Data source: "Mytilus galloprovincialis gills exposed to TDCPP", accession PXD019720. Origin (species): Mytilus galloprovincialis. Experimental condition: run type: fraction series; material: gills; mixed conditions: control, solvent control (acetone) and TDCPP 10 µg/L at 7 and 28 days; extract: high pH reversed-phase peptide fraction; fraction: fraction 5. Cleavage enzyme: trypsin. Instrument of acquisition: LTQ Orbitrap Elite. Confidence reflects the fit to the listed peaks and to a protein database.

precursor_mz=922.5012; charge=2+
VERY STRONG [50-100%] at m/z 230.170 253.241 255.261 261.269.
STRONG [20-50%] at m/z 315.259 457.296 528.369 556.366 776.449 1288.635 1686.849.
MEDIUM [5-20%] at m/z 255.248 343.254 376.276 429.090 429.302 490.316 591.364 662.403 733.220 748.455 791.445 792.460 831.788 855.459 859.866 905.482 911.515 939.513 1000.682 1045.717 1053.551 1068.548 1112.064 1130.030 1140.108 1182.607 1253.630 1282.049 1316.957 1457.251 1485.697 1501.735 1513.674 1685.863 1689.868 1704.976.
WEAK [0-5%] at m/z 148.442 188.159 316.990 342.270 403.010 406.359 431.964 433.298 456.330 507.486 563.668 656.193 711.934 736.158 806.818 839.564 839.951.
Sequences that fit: unassigned
Precursor neutral mass: 1842.988 Da